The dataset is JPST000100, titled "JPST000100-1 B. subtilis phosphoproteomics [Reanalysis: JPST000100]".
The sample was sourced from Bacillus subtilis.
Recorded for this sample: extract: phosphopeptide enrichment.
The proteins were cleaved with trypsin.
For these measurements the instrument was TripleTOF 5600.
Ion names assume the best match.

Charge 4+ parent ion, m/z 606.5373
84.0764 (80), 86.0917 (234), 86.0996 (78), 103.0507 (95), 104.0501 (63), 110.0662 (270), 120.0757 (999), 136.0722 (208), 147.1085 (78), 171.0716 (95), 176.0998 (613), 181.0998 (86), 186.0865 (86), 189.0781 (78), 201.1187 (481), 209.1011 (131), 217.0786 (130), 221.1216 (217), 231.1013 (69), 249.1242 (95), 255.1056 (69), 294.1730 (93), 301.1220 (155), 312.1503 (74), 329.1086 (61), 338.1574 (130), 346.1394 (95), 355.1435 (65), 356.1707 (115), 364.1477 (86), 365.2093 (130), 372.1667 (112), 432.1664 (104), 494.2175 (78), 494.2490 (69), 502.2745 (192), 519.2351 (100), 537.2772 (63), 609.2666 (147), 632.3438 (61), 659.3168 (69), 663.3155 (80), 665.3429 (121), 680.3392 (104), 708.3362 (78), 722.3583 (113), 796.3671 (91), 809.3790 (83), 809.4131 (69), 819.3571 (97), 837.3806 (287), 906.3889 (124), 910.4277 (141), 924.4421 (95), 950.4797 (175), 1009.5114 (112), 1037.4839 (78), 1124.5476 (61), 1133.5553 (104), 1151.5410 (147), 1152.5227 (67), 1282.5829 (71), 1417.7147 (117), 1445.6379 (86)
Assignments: imm M 104.0501 | b2 249.1242 | b3-H2O 346.1394 | b3 364.1477 | y4 502.2745 | y5 665.3429 | y6 796.3671 | y7 910.4277
Leading candidate: FTDISSYRDVESLNMYHAFK [strong, 90%]
PTMs: none; Molecular formula: C109H159N27O34S; Mass error: -2.6 ppm; Intensity explained: 10%; Protein match: Trehalose-6-phosphate hydrolase (treA, P39795); Residues whose order the peaks leave open: F1-T2, I4-L13, H17-K20